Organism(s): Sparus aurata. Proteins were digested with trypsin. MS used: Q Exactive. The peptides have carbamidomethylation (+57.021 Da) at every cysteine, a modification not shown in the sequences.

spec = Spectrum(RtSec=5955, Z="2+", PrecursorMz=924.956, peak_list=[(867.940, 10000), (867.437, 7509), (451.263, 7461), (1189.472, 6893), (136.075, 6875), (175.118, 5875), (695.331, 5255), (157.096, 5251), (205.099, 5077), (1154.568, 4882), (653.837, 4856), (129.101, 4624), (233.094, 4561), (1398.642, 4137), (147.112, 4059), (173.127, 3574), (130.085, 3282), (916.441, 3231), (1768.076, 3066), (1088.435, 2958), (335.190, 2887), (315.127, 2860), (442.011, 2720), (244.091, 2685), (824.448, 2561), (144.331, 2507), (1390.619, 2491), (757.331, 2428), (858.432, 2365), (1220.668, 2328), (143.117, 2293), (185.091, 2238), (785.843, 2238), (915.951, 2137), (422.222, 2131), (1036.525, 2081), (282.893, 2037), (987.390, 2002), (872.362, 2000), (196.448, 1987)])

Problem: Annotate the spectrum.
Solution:
- y1, 175.12
- y3, 451.26
- y5, 695.33
- y8, 1036.53
- y10(2+), 653.84
- y14(2+), 867.44
- b2, 244.09
- b3, 315.13
- b10, 1154.57
- b12, 1398.64
- y14-H2O(2+), 858.43
- p-H2O(2+), 915.95
- p-NH3(2+), 916.44
- imm(Y), 136.08
- y14(2+) isotope, 867.94

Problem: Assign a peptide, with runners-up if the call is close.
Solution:
1) DQALDRNLIDEDLYR (prob. 99%)
Further peaks fit a co-eluting peptide: TMYGLDSGIQSGATTVTTDDGDYSTSK, 3+, precursor 924.41. Ions: y1 147.11, b2 233.09, y3 335.19, y4 422.22, y7 757.33, y8 872.36, y9 987.39, y10 1088.44, y11 1189.47